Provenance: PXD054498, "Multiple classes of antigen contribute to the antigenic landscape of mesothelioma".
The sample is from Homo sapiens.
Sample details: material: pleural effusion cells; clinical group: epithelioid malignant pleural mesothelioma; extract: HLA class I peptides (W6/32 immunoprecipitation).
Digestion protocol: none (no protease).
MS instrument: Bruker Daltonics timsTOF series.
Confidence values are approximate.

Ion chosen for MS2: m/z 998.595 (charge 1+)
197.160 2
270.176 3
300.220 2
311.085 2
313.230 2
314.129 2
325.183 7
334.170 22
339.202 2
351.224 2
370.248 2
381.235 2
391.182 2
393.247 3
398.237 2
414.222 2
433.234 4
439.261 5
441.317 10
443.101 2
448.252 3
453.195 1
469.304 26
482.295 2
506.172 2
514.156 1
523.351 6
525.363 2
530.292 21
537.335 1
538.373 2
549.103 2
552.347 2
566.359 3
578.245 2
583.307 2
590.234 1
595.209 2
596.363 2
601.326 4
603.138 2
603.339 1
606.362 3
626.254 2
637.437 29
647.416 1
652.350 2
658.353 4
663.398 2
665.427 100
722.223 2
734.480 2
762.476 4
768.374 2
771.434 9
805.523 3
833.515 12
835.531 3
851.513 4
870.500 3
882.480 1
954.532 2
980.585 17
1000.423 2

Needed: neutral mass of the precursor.
997.588 Da = 1 × (m/z − 1.00728).

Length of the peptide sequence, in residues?
10 residues long.

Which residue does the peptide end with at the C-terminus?
Phenylalanine [F].

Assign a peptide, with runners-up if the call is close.
KVLGAPVPAF (confidence 99%)

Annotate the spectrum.
270.176,internal-VLG
325.183,internal-GAPV
334.170,y3
339.202,internal-LGAP
433.234,y4
441.317,a5
469.304,b5
530.292,y5
538.373,a6
566.359,b6
601.326,y6
637.437,a7
647.416,b7-18
658.353,y7
665.427,b7
734.480,a8
762.476,b8
771.434,y8
805.523,a9
833.515,b9
870.500,y9
980.585,p-18

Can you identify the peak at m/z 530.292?
m/z 530.292 = y5; the last 5 residues (PVPAF), charge 1+.

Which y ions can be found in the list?
y3, y4, y5, y6, y7, y8 and y9.

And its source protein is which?
Agrin (AGRN, O00468), residues 1368 to 1377.

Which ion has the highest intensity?
mz=665.427; ion=b7; description=the first 7 residues (KVLGAPV), charge 1+